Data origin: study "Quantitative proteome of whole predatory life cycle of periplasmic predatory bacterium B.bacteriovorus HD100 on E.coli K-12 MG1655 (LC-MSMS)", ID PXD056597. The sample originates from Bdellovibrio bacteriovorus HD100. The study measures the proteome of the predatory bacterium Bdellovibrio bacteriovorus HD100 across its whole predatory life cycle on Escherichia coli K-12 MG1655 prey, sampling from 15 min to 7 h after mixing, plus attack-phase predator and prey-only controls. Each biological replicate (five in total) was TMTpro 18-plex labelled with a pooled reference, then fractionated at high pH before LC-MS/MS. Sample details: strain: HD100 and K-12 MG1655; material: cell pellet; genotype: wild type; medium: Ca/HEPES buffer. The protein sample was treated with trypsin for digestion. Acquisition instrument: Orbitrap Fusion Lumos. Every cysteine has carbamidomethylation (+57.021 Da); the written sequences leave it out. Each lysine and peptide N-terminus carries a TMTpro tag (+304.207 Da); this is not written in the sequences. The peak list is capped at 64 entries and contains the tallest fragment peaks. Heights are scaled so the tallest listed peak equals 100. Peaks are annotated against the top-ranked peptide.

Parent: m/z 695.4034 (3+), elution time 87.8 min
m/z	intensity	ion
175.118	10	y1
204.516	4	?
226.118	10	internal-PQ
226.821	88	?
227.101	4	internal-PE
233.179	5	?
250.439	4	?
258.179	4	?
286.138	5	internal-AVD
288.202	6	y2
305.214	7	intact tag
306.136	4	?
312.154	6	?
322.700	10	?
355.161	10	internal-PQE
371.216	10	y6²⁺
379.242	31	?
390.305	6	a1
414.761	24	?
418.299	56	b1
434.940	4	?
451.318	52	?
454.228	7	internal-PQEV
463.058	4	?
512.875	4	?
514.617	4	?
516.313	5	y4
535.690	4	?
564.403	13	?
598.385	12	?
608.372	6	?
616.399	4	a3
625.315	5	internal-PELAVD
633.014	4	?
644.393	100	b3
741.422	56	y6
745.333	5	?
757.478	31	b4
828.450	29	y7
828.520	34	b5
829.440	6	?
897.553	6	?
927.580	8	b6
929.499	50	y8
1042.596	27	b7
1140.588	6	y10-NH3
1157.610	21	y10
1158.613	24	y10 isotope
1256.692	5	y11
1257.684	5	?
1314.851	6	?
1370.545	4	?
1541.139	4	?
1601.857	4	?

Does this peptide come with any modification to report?
The answer is no.

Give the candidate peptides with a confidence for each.
LPELAVDLTSPQEVIR - 0.99

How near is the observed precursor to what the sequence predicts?
The deviation from the calculated m/z of 695.4023 is +1.6 ppm.

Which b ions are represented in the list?
b1, b3, b4, b5, b6 and b7.

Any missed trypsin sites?
The peptide contains none.

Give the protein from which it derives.
Putative ATP-dependent helicase (yejH, Q6MH75), residues 532 to 547.